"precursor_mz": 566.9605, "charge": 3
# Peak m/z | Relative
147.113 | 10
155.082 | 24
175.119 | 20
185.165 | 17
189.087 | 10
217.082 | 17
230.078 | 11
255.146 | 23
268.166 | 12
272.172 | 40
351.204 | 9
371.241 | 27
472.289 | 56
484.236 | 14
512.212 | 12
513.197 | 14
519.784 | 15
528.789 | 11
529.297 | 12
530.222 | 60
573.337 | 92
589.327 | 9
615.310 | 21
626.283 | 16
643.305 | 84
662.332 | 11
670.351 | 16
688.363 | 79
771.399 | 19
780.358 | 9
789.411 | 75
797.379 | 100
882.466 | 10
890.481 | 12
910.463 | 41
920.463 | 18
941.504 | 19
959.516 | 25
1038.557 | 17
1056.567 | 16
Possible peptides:
- KGDNDIPGLTDTTVPR | 99%
Modified residues: none
Formula: C71H119N21O27
Error: +0.7 ppm
Bond coverage: 11 of 15
Assigned peaks:
- 175.119: y1
- 272.172: y2
- 371.241: y3
- 472.289: y4
- 573.337: y5
- 688.363: y6
- 789.411: y7
- 959.516: y9
- 1056.567: y10
- 528.789: y10²⁺
- 530.222: b5
- 643.305: b6
- 797.379: b8
- 910.463: b9
- 255.146: y2-NH3
- 670.351: y6-H2O
- 771.399: y7-H2O
- 941.504: y9-H2O
- 1038.557: y10-H2O
- 519.784: y10-H2O²⁺
- 512.212: b5-H2O
- 513.197: b5-NH3
- 626.283: b6-NH3
- 780.358: b8-NH3
- 615.310: a6
- 882.466: a9
- 155.082: internal PG
- 189.087: internal TD-CO
- 217.082: internal TD
- 230.078: internal DN
- 268.166: internal IPG

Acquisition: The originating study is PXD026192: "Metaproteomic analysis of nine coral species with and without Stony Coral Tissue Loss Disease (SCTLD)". Proteins were digested with trypsin. What were the spectra measured on? Orbitrap Fusion Lumos.